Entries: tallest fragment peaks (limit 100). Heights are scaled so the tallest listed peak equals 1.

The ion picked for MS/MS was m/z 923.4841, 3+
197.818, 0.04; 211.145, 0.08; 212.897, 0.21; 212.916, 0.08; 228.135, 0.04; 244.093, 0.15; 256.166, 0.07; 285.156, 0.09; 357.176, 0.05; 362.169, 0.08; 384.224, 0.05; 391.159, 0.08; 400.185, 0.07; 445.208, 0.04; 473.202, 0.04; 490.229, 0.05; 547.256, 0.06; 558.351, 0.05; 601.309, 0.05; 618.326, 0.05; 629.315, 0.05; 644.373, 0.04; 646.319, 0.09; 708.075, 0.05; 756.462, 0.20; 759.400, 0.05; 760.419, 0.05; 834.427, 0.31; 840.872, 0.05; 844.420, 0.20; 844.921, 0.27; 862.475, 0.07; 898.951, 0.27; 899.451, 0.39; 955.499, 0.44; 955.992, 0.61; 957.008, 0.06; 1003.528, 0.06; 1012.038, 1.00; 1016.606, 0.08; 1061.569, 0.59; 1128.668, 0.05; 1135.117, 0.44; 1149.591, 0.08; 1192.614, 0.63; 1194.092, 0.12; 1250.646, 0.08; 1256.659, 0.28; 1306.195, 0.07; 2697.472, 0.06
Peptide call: VGVQDFVLLENFTSEAAFIENLRR via the M+1 peak
Certainty: fairly confident
Close rivals: none found
Modified residues: none
Monoisotopic mass: 2766.4341 Da
Organism: Homo sapiens
Stretches of unproven order: V1-G2, N11-E20, N21-R24
Assignments: 228.135 [internal-VQ], 244.093 [internal-QD], 256.166 [b(3)], 285.156 [internal-GVQ], 357.176 [internal-LEN], 362.169 [internal-DFV], 384.224 [b(4)], 391.159 [internal-QDF], 400.185 [internal-GVQD], 490.229 [internal-VQDF], 558.351 [y(4)], 601.309 [y(10)-17^2], 618.326 [a(6)], 646.319 [b(6)], 834.427 [y(14)^2], 898.951 [y(15)^2], 899.451 [y(15)^2 isotope], 955.499 [y(16)^2], 1003.528 [y(17)-17^2], 1012.038 [y(17)^2], 1061.569 [y(18)^2], 1135.117 [y(19)^2], 1192.614 [y(20)^2], 1256.659 [y(21)^2], 1306.195 [y(22)^2]

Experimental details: Species of origin: Homo sapiens. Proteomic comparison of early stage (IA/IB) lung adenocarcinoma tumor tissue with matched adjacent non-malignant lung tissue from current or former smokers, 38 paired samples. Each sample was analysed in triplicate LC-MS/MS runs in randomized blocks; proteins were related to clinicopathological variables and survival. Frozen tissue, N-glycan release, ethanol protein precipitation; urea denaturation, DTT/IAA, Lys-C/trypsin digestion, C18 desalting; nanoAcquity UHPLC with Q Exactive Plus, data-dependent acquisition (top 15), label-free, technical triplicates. Recorded for this sample: material: lung tissue; clinical group: adjacent non-malignant lung tissue; method: nanoLC-MS/MS, Q Exactive Plus, data-dependent, label-free. Digestion: trypsin. Fragmentation used: HCD.